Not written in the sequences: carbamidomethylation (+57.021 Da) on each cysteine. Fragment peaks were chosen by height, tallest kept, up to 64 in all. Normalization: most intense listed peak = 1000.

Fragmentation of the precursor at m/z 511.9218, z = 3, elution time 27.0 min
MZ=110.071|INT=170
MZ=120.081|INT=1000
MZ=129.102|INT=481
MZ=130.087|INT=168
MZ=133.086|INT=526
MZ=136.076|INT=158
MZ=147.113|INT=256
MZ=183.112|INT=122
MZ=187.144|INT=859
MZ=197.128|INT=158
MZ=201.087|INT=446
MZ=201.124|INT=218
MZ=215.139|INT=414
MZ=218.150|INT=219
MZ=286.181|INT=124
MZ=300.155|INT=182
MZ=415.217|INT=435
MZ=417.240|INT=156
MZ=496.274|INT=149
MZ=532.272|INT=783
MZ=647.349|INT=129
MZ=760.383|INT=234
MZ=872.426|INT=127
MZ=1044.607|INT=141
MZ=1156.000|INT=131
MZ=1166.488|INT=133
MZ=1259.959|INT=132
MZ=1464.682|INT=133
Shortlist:
1. TIAEVMEDIDAQAK, 0.99
Calculated mass: 1532.7392 Da
Precursor mass error: +2.8 ppm
Matched intensity: 63%
Cleavages seen: 7 of 13
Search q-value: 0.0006
Order not shown by the fragments: T1-I2, A3-E4, V5-E7, D8-I9, A11-Q12
Marked peaks:
ion	m/z
a2+	187.144
y5+	532.272
y1-H2O+	129.102
internal-AE	201.087
b4+	415.217
b2+	215.139
y1+	147.113
y7+	760.383
y2+	218.150
y2-NH3+	201.124
internal-AEV	300.155
y1-NH3+	130.087
b2-H2O+	197.128
y4+	417.240
b5-H2O+	496.274

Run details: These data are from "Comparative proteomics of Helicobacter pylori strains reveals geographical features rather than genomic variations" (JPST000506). Sample conditions: organism: Helicobacter pylori. Proteins were subjected to digestion with trypsin.